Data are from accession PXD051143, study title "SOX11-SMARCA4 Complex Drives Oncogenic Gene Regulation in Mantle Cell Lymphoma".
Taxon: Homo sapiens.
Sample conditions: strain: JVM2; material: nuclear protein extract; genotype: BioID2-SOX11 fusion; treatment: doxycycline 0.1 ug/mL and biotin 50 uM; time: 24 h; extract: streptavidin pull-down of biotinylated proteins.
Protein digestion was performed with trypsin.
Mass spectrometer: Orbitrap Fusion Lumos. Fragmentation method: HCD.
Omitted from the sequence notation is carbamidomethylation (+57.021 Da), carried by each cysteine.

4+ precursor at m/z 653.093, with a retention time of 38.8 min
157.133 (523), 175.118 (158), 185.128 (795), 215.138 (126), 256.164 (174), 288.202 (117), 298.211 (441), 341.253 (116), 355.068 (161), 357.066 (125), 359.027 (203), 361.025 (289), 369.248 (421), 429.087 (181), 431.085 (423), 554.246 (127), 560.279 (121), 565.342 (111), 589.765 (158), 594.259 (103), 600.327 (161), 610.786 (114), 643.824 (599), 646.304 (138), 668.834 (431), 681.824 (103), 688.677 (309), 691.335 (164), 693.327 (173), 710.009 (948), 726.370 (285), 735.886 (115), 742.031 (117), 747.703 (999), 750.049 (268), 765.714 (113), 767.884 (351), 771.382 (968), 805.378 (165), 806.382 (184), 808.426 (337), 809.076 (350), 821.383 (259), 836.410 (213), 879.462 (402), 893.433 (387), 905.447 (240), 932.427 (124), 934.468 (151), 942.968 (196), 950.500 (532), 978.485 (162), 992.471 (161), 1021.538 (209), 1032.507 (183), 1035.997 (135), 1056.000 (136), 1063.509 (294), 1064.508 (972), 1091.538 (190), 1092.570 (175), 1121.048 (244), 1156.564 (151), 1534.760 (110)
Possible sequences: {"LAIALGDAVNHPTPM(+15.99)AAAANEVYKR": 0.99}
Mods: oxidation on M15
Monoisotopic mass: 2608.3432 Da
Explained intensity: 64%
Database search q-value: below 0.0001
Protein match: Cytokine-like nuclear factor N-PAC (GLYR1, Q49A26)
Protein's organism: Homo sapiens
Observed mass: 2608.343 Da
Stretches of unproven order: L1-A2, P12-T13, P14-M15, N20-E21, V22-K24
Assigned peaks: 157.133 a2; 175.118 y1; 185.128 b2; 256.164 internal AIA; 298.211 b3; 341.253 a4; 369.248 b4; 565.342 y4; 668.834 y12++; 710.009 y20+++; 735.886 y14-CH4SO++; 747.703 y21+++; 767.884 y14++; 771.382 y22+++; 808.426 y6; 809.076 y23+++; 836.410 y15++; 879.462 y7; 893.433 y16++; 942.968 y17++; 950.500 y8; 978.485 y18++; 1021.538 y9; 1032.507 y20-CH4SO++; 1035.997 y19++; 1056.000 y20-NH3++; 1064.508 y20++; 1092.570 y10; 1121.048 y21++; 1156.564 y22++; 1534.760 y14